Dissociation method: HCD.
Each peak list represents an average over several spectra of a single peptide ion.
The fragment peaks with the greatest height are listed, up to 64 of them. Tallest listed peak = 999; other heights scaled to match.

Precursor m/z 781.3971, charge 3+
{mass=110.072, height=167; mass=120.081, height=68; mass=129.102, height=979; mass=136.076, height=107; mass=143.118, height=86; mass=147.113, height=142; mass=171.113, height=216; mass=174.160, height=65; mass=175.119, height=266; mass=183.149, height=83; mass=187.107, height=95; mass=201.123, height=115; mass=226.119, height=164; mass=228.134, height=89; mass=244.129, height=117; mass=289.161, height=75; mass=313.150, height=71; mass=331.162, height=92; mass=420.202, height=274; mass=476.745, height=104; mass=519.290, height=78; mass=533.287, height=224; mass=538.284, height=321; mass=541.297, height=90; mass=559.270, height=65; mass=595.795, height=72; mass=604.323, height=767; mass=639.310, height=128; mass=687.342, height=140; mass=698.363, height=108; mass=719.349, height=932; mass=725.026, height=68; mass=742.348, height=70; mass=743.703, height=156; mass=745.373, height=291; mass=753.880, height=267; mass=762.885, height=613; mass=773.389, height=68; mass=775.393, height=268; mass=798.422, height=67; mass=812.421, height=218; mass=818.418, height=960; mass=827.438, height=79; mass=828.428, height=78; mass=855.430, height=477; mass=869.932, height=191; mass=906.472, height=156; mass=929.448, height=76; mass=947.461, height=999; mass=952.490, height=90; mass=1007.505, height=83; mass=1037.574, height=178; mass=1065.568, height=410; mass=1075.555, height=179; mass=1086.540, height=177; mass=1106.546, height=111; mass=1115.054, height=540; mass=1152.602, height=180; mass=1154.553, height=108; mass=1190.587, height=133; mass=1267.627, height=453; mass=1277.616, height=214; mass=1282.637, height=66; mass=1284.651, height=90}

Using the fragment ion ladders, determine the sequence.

Precursor m/z 781.3971, charge 3+, neutral mass 2341.169 Da.

Start at 19.018 (water plus a proton) and follow the y series from the C-terminus:
y1 175.119: +156.101 = R
y2 289.161: +114.042 = N
y3 420.202: +131.041 = M
y4 533.287: +113.085 = L/I
y5 604.323: +71.036 = A
y6 719.349: +115.026 = D
y7 818.418: +99.069 = V
y8 947.461: +129.043 = E
y9 1075.555: +128.094 = K
y10 1190.587: +115.032 = D
y11 1277.616: +87.029 = S
Gap from the last y ion to MH+: 1064.56 = a stretch of undetermined residues

The b ions, taken from the N-terminus, build up from a proton (1.007):
b2 171.113: +170.106 = a mass that would fit A + V, or G + L/I
b3 228.134: +57.021 = G
b? 687.342: +459.208 = a stretch of undetermined residues
b? 855.430: +168.088 = a mass that would fit A + P
b? 952.490: +97.060 = P
b? 1065.568: +113.078 = L/I
b? 1152.602: +87.034 = S
b? 1267.627: +115.025 = D

Result: [170.106]G[459.208][168.088]PLSDKEVDALMNR, incomplete where a mass is shown. Each L may be isoleucine.

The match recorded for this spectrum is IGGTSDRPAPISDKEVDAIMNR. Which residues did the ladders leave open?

IG weighs 170.106, for the gap of 170.106.
TSDR weighs 459.208, for the gap of 459.208.
PA weighs 168.090, for the gap of 168.088.
Calculated mass 2341.170 Da; observed 2341.169 Da.

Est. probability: 0.99
Ion assignments: 143.118 -> a2, 171.113 -> b2, 175.119 -> y1, 201.123 -> int IS, 228.134 -> b3, 244.129 -> int DK, 289.161 -> y2, 313.150 -> int SDK-H2O, 331.162 -> int SDK, 420.202 -> y3, 476.745 -> b10++, 533.287 -> y4, 538.284 -> y9++, 541.297 -> int PISDK, 595.795 -> y10++, 604.323 -> y5, 639.310 -> y11++, 687.342 -> b7, 698.363 -> b14++, 719.349 -> y6, 743.703 -> y21+++, 753.880 -> b15-H2O++, 762.885 -> b15++, 775.393 -> p-H2O+++, 812.421 -> b16++, 818.418 -> y7, 827.438 -> a9, 828.428 -> y15++, 855.430 -> b9, 869.932 -> b17++, 906.472 -> y16++, 929.448 -> y8-H2O, 947.461 -> y8, 952.490 -> b10, 1007.505 -> y18++, 1037.574 -> a11, 1065.568 -> b11, 1075.555 -> y9, 1086.540 -> y20++, 1106.546 -> y21-NH3++, 1115.054 -> y21++, 1152.602 -> b12, 1190.587 -> y10, 1267.627 -> b13, 1277.616 -> y11